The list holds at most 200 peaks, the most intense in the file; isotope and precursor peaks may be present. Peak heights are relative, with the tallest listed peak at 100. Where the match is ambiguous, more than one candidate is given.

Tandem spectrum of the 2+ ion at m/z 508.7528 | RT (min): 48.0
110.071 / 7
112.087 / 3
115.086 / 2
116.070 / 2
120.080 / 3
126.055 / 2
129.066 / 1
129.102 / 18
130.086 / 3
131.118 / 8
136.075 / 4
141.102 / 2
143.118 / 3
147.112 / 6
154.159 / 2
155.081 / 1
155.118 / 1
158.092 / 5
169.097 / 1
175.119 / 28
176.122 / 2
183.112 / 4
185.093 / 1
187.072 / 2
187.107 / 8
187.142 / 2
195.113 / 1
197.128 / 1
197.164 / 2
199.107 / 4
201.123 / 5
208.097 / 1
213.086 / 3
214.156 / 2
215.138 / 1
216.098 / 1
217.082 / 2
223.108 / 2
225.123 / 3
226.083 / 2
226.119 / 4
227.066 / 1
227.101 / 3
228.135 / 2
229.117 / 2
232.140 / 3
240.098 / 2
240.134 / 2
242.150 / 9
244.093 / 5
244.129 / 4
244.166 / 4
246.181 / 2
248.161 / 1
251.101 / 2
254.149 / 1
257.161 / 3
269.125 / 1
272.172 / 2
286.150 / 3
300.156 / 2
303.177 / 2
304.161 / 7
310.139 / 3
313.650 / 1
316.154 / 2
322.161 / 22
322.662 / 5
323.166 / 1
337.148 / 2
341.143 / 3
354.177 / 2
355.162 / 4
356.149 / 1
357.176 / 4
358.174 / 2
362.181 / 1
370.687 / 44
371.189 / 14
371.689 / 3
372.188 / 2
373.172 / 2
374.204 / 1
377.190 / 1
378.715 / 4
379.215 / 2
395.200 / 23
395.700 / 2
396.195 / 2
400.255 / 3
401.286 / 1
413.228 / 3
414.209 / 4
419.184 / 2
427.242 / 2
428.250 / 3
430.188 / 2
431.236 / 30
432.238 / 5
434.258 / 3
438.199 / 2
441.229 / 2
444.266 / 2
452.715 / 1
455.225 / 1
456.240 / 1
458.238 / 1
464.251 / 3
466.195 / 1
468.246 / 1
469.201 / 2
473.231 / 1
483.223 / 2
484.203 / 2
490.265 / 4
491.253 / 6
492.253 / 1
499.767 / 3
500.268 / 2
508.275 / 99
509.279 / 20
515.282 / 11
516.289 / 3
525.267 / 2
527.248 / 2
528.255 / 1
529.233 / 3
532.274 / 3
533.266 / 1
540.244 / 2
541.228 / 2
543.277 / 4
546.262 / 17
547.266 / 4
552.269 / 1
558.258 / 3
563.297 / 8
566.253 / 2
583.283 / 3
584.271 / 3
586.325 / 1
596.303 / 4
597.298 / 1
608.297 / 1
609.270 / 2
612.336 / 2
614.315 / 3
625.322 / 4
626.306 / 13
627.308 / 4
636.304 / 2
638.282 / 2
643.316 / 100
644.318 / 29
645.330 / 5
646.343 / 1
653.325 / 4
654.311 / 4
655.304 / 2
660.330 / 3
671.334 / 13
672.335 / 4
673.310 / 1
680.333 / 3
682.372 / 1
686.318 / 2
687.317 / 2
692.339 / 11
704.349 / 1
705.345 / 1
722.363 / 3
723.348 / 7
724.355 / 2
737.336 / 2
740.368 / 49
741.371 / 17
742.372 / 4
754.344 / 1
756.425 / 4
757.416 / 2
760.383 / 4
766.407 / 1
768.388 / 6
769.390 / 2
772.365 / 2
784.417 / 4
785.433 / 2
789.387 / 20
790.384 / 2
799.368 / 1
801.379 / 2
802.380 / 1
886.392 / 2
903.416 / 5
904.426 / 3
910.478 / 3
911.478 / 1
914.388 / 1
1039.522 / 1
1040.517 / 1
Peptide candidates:
1. INEQIDER (99%)
Modified residues: none; Intensity explained: 8%; Bonds covered: 7 of 7; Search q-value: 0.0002; Protein match: Midasin (Mdn1, A2ANY6); Neutral mass: 1015.491 Da
Peaks accounted for:
112.087	immonium R-NH3
158.092	y1-NH3
175.119	y1
176.122	y1 M+1
228.135	b2
286.150	y2-H2O
304.161	y2
357.176	b3
371.189	int(EQI)
419.184	y3
532.274	y4
660.330	y5
886.392	y7-NH3
903.416	y7
904.426	y7 M+1

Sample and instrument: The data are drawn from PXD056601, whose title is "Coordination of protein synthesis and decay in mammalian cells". Organism(s): Mus musculus. Proteolysis: trypsin. The measurements used Orbitrap Exploris 480 as the mass spectrometer and HCD for fragmentation.